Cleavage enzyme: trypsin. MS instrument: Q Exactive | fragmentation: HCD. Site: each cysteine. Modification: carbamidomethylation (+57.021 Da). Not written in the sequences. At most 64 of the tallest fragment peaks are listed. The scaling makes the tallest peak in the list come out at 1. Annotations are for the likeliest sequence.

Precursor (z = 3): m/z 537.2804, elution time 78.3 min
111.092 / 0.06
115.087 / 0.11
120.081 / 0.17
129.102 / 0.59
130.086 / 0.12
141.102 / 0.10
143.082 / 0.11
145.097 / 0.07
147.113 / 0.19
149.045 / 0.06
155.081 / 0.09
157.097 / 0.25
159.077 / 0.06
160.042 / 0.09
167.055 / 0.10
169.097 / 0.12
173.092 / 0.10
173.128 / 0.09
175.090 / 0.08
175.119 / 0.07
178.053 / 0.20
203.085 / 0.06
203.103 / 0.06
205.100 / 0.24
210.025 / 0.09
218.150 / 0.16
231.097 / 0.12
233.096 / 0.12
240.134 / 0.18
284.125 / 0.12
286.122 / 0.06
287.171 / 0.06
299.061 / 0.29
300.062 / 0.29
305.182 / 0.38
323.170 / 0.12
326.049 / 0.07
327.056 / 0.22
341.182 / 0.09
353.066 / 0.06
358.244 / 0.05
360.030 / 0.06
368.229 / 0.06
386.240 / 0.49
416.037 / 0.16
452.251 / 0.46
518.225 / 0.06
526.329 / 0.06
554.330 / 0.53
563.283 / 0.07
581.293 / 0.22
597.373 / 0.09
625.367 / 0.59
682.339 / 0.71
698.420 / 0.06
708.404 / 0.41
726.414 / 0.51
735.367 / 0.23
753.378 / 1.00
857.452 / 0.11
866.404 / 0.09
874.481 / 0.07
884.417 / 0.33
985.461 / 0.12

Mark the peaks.
147.113	y1
218.150	y2
305.182	y3
452.251	y4
581.293	y5
682.339	y6
753.378	y7
884.417	y8
985.461	y9
287.171	b3
386.240	b4
554.330	b6
625.367	b7
726.414	b8
857.452	b9
129.102	y1-H2O
130.086	y1-NH3
563.283	y5-H2O
735.367	y7-H2O
866.404	y8-H2O
368.229	b4-H2O
708.404	b8-H2O
358.244	a4
597.373	a7
698.420	a8
115.087	internal AA-CO
141.102	internal PA-CO
143.082	internal AA
145.097	internal AT-CO
155.081	internal AT-H2O
159.077	internal SA
169.097	internal PA
173.092	internal AT
175.090	internal MA-CO
203.085	internal MA
203.103	internal TE-CO
205.100	internal TM-CO
231.097	internal TE
233.096	internal TM
240.134	internal PAA
341.182	internal PAAT
120.081	F immonium

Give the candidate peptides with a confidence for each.
KSAVPAATMATEFSAK (confidence 0.99)

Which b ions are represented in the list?
b3, b4, b6, b7, b8 and b9.

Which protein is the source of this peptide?
DNA photolyase, putative (LtaPh_0903600, A0A640K9A1, Leishmania tarentolae), residues 1059 to 1074.

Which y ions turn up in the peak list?
y1, y2, y3, y4, y5, y6, y7, y8 and y9.

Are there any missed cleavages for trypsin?
1, after K1.